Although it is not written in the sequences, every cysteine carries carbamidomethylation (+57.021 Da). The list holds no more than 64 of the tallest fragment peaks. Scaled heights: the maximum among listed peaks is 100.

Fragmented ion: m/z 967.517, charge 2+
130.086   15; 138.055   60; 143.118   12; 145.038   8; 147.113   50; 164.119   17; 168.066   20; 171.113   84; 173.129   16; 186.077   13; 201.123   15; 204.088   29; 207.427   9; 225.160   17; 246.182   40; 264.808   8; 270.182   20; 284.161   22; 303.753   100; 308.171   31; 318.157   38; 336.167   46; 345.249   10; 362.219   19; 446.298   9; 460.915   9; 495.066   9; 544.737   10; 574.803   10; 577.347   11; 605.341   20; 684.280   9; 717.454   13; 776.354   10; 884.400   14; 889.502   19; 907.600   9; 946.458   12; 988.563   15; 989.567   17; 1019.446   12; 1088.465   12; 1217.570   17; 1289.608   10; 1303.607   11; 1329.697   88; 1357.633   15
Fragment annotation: y1 = 147.11 | y2 = 246.18 | y3 = 345.25 | y4 = 446.30 | y7 = 717.45 | y9 = 889.50 | y10 = 988.56 | y13 = 1329.70 | b2 = 171.11 | b3 = 270.18 | b6 = 605.34 | b9 = 946.46 | b12 = 1217.57 | y1-NH3 = 130.09 | b14-H2O = 1357.63 | a2 = 143.12 | a6 = 577.35 | SL-CO internal = 173.13 | SL internal = 201.12 | PTH-H2O internal = 318.16 | PTH internal = 336.17 | y10 isotope = 989.57
Potential peptides:
1) VAVPTHPEDVGDASLTVVK (0.99)
Backbone bonds with an ion: 10 of 18 | Residues whose order the peaks leave open: V1-A2, P4-H6, P7-D9, G11-D12, A13-L15

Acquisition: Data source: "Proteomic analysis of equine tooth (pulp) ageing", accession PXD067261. The sample analysed here came from Equus caballus. Conditions of this sample: material: dental pulp of cheek tooth; extract: guanidine hydrochloride extract. Proteolysis was carried out with trypsin. Run on Q Exactive HF.